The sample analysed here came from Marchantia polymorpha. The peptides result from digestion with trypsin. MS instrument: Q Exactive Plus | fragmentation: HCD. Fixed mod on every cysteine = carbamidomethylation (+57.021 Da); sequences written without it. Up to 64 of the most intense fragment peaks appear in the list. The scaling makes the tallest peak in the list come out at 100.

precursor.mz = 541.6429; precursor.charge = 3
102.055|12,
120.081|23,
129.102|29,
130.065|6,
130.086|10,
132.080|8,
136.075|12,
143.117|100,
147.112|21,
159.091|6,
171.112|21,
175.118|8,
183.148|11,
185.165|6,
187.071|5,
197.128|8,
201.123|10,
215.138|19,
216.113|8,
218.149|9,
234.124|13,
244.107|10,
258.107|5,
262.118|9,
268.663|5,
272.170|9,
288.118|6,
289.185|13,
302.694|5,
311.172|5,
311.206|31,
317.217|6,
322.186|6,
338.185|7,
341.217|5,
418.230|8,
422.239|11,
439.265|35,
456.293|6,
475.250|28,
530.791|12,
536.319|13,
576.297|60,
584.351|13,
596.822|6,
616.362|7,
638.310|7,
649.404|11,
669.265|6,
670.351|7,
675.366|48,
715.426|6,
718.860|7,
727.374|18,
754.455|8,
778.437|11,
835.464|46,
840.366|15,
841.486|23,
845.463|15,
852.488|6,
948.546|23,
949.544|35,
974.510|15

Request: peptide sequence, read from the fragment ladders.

Charge 3+ and m/z 541.6429 put the neutral mass of the precursor at 1621.907 Da.

y fragments, read from the C-terminus, starting with one water and one proton (19.018):
y1 147.112: +128.094 = K
y2 218.149: +71.037 = A
y3 289.185: +71.036 = A
y4 418.230: +129.045 = E
y5 475.250: +57.020 = G
y6 576.297: +101.047 = T
y7 675.366: +99.069 = V
y9 845.463: +170.097 = perhaps A + V, or G + L/I (order unknown)
y10 974.510: +129.047 = E
Going from the last y ion to the whole peptide (MH+): 648.40 = a gap, not read here

b ions read from the N-terminal end; the starting point is a proton (1.007):
b? 439.265: +438.258 = a gap, not read here
b? 536.319: +97.054 = P
b? 649.404: +113.085 = L/I
b? 778.437: +129.033 = E
b? 835.464: +57.027 = G
b? 948.546: +113.082 = L/I

That gives [438.258]PLEGLVTGEAAK; these steps do not settle the rest. Any L could be I.

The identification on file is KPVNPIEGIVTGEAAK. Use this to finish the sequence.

Gap 438.258 -> KPVN (438.259)
The whole peptide comes to 1621.904 Da, against 1621.907 measured.

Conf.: secure, 99%
Peaks accounted for: 143.117 int. GI-CO, 576.297 y6, 675.366 y7, 835.464 b8, 439.265 b4, 129.102 y1-H2O, 475.250 y5, 948.546 b9, 147.112 y1, 171.112 int. GI, 845.463 y9, 974.510 y10, 536.319 b5, 289.185 y3, 102.055 imm(E), 422.239 b4-NH3, 649.404 b6, 778.437 b7, 201.123 y2-NH3, 130.086 y1-NH3, 218.149 y2, 197.128 int. PV, 418.230 y4, 338.185 y7++, 288.118 int. TGE, 258.107 int. GEA, 311.172 int. PVN, 187.071 int. EG, 268.663 b5++